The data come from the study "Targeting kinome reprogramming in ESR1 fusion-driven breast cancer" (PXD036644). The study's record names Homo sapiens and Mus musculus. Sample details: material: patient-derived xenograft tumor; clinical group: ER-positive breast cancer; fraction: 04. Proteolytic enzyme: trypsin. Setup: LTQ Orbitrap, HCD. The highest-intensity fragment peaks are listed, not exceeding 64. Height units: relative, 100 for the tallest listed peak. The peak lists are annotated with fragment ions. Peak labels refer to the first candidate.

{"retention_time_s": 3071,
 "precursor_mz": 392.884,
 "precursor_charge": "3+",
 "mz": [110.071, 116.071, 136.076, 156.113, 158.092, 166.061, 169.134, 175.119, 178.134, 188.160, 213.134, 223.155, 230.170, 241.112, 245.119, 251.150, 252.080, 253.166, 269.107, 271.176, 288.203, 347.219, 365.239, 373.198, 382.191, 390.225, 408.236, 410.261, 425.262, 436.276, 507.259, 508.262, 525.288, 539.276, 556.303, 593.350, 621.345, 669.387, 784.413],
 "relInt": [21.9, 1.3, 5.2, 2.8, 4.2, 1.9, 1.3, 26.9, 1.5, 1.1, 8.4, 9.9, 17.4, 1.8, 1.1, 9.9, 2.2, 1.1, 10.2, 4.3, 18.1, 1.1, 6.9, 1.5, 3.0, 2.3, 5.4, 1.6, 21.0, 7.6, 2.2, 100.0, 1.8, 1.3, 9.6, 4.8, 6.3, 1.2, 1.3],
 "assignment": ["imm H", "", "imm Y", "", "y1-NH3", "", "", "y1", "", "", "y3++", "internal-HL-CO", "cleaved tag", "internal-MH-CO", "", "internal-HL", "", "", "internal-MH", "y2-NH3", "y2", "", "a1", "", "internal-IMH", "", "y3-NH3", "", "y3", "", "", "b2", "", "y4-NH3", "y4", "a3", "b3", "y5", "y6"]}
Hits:
1) [TMT6plex]-YDIMHLR | 99%
Modified residues: a TMT 6/10/11-plex tag on the N-terminus
Molecular formula: C50[13C]4H86N13[15N]O13S
Calculated mass: 1175.6324 Da
Intensity explained: 90%
Bond coverage: 6 of 6
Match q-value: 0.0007
Measured neutral mass: 1175.630 Da